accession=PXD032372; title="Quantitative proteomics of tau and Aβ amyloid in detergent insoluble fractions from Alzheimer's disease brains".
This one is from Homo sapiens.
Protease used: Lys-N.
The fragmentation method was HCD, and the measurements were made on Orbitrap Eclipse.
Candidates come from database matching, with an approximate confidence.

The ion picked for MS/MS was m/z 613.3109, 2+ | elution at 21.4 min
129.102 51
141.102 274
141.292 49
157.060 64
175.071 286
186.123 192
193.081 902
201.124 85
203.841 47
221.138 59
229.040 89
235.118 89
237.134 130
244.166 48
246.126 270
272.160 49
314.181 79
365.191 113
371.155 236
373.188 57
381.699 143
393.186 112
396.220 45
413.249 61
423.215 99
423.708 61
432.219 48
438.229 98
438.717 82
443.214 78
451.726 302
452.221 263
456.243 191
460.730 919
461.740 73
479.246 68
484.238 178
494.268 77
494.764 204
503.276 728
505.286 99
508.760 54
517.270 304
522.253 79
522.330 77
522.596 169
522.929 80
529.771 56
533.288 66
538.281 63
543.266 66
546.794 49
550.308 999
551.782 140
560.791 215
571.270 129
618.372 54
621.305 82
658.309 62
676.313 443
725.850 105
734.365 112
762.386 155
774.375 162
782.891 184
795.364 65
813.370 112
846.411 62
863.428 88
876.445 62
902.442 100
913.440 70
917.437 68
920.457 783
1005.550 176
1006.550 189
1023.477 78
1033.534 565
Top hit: (+57.02)-KQVHPDTGISS
Confidence in the match: 70%
Close rivals: K(+57.02)QVHPDTGISS (prob. 15%)
The doubt is over which residue is modified.
Observed mass: 1224.607 Da
Annotated peaks (best match): b4 = 550.308 | b8^2 = 460.730 | y2 = 193.081 | b8 = 920.457 | b9 = 1033.534 | y7 = 676.313 | b9^2 = 517.270 | b8-H2O^2 = 451.726 | y2-H2O = 175.071 | b8-NH3^2 = 452.221 | int(PDTG) = 371.155 | b10^2 = 560.791 | b1 = 186.123 | a9+i = 1006.550 | int(PDTGI) = 484.238 | a9 = 1005.550 | b6 = 762.386 | b6^2 = 381.699 | b10-H2O^2 = 551.782 | int(VH) = 237.134 | int(PDTGIS) = 571.270 | int(QVH) = 365.191 | y8 = 813.370 | b8-H2O = 902.442 | b7-H2O^2 = 423.215 | int(HP) = 235.118 | b7 = 863.428 | int(IS) = 201.124 | b2 = 314.181 | y10-NH3 = 1023.477 | y8-H2O = 795.364 | y7-H2O = 658.309 | b7-NH3 = 846.411 | b7-NH3^2 = 423.708 | b3 = 413.249 | b6-NH3^2 = 373.188 | b9-NH3^2 = 508.760 | int(TGI) = 272.160 | b7^2 = 432.219 | b3-NH3 = 396.220